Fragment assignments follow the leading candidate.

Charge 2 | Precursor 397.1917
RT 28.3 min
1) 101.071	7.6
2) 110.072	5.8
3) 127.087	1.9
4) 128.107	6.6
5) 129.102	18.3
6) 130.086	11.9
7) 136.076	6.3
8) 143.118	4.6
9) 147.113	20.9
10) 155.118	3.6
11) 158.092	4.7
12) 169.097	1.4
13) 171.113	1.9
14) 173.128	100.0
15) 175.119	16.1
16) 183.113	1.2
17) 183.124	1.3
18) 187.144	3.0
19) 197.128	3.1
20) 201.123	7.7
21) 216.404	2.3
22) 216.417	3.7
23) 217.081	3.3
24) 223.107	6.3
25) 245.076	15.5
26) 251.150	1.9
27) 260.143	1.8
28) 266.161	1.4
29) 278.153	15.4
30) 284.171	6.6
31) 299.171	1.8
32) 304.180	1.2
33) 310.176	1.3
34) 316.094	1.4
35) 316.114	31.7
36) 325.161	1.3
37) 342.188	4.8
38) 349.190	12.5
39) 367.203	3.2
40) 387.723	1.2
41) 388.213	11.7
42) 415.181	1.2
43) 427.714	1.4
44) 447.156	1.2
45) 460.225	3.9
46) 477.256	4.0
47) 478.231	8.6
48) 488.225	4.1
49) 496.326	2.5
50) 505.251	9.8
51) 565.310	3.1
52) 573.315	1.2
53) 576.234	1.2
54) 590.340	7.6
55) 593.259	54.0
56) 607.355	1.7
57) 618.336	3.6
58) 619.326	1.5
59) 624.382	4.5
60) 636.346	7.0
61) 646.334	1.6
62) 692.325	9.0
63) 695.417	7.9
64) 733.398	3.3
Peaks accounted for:
- 147.11: y(1)
- 278.15: y(2)
- 349.19: y(3)
- 478.23: y(4)
- 593.26: y(5)
- 692.33: y(6)
- 201.12: b(2)
- 129.10: y(1)-H2O
- 130.09: y(1)-NH3
- 260.14: y(2)-H2O
- 460.23: y(4)-H2O
- 576.23: y(5)-NH3
- 183.11: b(2)-H2O
- 173.13: a(2)
- 217.08: DE-CO internal
- 245.08: DE internal
- 316.11: DEA internal
- 415.18: VDEA internal
- 447.16: DEAM internal
Candidate: TVDEAMK, very high
PTMs: none | Error: +0.1 ppm | Explained intensity: 64% | From protein: Nitrogen fixation protein NifU (NAMH_0813, B9L9A8) | Observed mass: 792.369 Da

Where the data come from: Source organism: Nautilia sp. PV-1. Sample conditions: strain: PV-1; material: cells; genome: NZ_CP026530. Digestion protease: trypsin. Instrument | Q Exactive HF.